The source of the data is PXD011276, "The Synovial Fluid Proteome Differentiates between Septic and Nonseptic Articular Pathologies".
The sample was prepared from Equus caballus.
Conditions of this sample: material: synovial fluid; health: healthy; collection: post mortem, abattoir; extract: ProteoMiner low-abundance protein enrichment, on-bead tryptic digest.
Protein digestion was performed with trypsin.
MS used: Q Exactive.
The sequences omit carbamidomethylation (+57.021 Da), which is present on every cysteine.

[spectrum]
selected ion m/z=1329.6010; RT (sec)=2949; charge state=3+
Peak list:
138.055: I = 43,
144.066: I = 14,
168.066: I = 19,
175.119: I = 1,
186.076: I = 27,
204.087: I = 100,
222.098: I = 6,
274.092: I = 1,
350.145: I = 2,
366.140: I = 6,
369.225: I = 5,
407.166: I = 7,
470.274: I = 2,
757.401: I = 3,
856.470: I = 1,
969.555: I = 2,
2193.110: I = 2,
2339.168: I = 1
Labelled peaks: 175.119 is y(1) | 369.225 is y(3) | 470.274 is y(4) | 757.401 is y(6) | 856.470 is y(7) | 969.555 is y(8) | 138.055 is oxonium HexNAc fragment | 144.066 is oxonium HexNAc fragment | 168.066 is oxonium HexNAc-2H2O | 186.076 is oxonium HexNAc-H2O | 204.087 is oxonium HexNAc | 366.140 is oxonium HexHexNAc | 2193.110 is Y1 | 2339.168 is Y1+Fuc
Top hit: FINETESTVIVTWTPPR plus an N-glycan near 1997 Da; its composition is open
Probability correct: 90%
Neutral mass: 3985.781 Da